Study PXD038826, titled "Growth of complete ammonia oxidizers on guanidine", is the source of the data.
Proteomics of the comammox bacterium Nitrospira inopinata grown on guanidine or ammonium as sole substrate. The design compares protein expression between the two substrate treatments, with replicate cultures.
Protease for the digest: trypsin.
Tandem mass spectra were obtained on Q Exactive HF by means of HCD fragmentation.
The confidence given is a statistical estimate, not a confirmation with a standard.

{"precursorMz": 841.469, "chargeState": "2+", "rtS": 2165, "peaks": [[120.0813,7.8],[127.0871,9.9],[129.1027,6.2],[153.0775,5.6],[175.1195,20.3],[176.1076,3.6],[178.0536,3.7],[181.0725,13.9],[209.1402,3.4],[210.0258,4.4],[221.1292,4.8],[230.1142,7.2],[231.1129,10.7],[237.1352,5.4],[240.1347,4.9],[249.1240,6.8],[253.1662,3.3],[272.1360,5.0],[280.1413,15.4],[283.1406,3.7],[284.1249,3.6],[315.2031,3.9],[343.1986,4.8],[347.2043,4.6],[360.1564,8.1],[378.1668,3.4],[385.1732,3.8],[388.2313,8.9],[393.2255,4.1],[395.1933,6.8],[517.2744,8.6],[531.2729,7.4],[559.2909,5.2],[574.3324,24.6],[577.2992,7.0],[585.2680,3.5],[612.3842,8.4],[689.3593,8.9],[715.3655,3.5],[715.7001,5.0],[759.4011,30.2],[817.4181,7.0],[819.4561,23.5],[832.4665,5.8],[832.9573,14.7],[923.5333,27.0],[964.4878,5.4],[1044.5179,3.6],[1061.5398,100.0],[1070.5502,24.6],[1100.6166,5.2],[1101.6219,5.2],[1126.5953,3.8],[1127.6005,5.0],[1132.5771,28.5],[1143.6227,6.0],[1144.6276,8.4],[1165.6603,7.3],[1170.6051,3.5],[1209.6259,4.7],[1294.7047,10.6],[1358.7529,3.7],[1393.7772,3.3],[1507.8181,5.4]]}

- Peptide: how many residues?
  Peptide length = 15 residues.

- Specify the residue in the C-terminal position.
  The residue is arginine (R).

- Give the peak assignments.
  [(175.1195, "y1 +R"), (388.2313, "y3 +VN"), (517.2744, "y4 +E"), (759.4011, "y6 +LE"), (1070.5502, "y9 +PVD"), (230.1142, "b3 +TAG"), (343.1986, "b4 +L"), (612.3842, "b6 +LR"), (923.5333, "b9 +PVD"), (1165.6603, "b11 +LE"), (1294.7047, "b12 +E"), (1393.7772, "b13 +V"), (1507.8181, "b14 +N"), (272.1360, "y2-17"), (1209.6259, "y10-17"), (574.3324, "b11-18(2+)"), (315.2031, "a4"), (832.4665, "parent-18(2+)"), (832.9573, "parent-17(2+)")]

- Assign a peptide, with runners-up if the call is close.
  TAGLLRPVDLEEVNR
Probability correct: 0.99

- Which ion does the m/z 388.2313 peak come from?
  m/z 388.2313 is due to y3, that is, the last 3 residues (VNR), charge 1+.

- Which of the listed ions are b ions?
  b3, b4, b6, b9, b11, b12, b13 and b14.